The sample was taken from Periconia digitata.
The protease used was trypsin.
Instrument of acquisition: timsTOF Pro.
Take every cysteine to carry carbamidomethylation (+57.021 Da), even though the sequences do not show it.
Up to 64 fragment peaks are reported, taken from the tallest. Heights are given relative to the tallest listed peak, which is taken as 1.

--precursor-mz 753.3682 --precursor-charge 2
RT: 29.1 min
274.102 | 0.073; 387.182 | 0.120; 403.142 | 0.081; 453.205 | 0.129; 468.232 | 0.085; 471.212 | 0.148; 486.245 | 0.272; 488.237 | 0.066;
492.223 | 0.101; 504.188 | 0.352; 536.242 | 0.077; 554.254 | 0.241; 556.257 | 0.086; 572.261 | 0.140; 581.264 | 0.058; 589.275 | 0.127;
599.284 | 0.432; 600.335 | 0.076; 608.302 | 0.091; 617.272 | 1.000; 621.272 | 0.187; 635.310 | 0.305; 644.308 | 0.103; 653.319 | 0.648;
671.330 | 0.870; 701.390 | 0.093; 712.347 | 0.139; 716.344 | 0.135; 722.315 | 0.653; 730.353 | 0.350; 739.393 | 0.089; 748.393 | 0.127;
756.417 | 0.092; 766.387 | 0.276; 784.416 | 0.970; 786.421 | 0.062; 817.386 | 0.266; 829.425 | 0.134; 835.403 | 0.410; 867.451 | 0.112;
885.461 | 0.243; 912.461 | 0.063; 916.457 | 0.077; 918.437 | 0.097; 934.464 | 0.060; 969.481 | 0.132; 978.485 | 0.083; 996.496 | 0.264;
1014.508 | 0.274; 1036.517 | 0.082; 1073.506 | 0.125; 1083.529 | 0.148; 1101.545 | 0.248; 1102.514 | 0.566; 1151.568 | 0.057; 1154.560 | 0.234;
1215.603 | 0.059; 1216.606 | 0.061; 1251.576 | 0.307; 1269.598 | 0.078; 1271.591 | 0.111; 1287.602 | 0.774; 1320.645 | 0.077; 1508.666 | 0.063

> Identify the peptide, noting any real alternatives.
ANPSTTVITESADIS
Estimated confidence: 0.99

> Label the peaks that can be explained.
int. SAD 274.102, y4-H2O 387.182, int. ESAD 403.142, b5-H2O 453.205, b5 471.212, y5 492.223, b6-H2O 554.254, b6 572.261, y6 621.272, b7-H2O 653.319, b7 671.330, y7 722.315, a8 756.417, b8 784.416, y8-H2O 817.386, y8 835.403, b9-H2O 867.451, b9 885.461, y9-H2O 916.457, y9 934.464, b10-H2O 996.496, b10 1014.508, b11-H2O 1083.529, b11 1101.545, b12-H2O 1154.560, b13-H2O 1269.598, b13 1287.602, y13 1320.645